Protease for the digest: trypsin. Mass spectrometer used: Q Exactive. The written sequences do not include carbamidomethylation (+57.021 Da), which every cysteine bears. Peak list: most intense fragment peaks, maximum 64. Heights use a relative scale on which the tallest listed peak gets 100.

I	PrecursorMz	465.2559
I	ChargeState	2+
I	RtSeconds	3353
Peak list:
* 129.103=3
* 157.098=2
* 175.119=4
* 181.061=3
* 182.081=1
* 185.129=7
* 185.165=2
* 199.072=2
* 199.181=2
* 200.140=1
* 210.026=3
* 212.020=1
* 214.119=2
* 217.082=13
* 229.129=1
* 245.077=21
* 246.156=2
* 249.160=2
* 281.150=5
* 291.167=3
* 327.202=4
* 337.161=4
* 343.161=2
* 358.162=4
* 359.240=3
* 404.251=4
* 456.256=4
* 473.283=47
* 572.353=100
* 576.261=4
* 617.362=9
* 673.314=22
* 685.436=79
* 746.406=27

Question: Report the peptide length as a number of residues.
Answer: The peptide is 8 residues long.

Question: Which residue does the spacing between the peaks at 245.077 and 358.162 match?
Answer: A residue mass of 113.084, that of leucine or isoleucine (L/I), matches the observed gap of 113.085.

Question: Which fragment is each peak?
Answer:
y1+: 175.119
y2+: 246.156
y3+: 359.240
y4+: 473.283
y5+: 572.353
y6+: 685.436
b2+: 245.077
b3+: 358.162
y2-NH3+: 229.129
a2+: 217.082
precursor-H2O++: 456.256
int IA: 185.129
int VN: 214.119
int IVN: 327.202

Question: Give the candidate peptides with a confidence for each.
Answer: DEIVNIAR
Assignment confidence: confident, 99%

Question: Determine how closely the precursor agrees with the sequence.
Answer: We calculate m/z 465.2562, so the error is -0.6 ppm.

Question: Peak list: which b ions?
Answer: b2 and b3.

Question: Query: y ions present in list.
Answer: y1, y2, y3, y4, y5 and y6.